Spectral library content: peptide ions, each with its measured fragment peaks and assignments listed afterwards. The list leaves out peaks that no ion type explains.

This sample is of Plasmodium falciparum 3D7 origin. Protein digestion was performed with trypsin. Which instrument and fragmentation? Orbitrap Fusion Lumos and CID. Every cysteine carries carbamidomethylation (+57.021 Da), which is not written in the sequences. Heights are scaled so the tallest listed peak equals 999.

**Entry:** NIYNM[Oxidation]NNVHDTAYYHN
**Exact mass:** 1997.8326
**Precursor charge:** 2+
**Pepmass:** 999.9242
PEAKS
433.19: 99 = y3
596.24: 118 = y4
652.27: 57 = b5
667.28: 64 = y5
747.81: 65 = y12^2+
751.31: 90 = y6-NH3
768.33: 195 = y6
772.83: 59 = y13-CH4SO^2+
796.31: 60 = y13-NH3^2+
804.83: 111 = y13^2+
854.36: 180 = y14-CH4SO^2+
863.34: 50 = b7-NH3
877.35: 81 = y14-H2O^2+
877.85: 218 = y14-NH3^2+
883.36: 226 = y7
886.36: 410 = y14^2+
910.91: 73 = y15-CH4SO^2+
933.90: 246 = b15^2+
934.40: 342 = y15-NH3^2+
942.90: 171 = y15^2+
962.41: 116 = b8-NH3
967.92: 999 = p-CH4SO^2+
1003.39: 51 = y8-NH3
1020.42: 325 = y8
1116.49: 130 = b9
1119.48: 86 = y9
1214.49: 47 = b10-NH3
1231.52: 145 = b10
1332.55: 86 = b11
1347.57: 111 = y11
1403.59: 99 = b12
1494.60: 51 = y12
1566.66: 146 = b13
1608.67: 50 = y13
1712.70: 52 = b14-NH3
1729.73: 211 = b14
$$$$
Confidence: 99%

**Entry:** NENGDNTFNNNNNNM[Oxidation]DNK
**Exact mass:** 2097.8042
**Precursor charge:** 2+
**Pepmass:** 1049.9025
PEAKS
523.22: 136 = y4
530.18: 79 = b5
627.20: 72 = b6-NH3
637.26: 250 = y5
728.25: 117 = b7-NH3
745.27: 126 = b7
751.30: 347 = y6
848.31: 86 = y7-NH3
865.35: 444 = y7
871.34: 79 = y15^2+
875.32: 231 = b8-NH3
892.35: 103 = b8
919.85: 296 = y16-NH3^2+
928.37: 423 = y16^2+
962.36: 163 = y8-NH3
979.39: 533 = y8
989.36: 200 = b9-NH3
1017.91: 416 = p-CH4SO^2+
1076.40: 139 = y9-NH3
1093.43: 560 = y9
1103.40: 99 = b10-NH3
1120.43: 116 = b10
1143.47: 107 = y10-CH4SO
1190.45: 367 = y10-NH3
1207.48: 999 = y10
1217.46: 76 = b11-NH3
1234.49: 89 = b11
1337.52: 186 = y11-NH3
1348.53: 90 = b12
1354.54: 548 = y11
1438.58: 82 = y12-NH3
1455.60: 312 = y12
1462.57: 99 = b13
1569.63: 273 = y13
1724.66: 80 = y15-NH3
1741.68: 137 = y15
1838.67: 201 = b16
$$$$
Confidence: 90%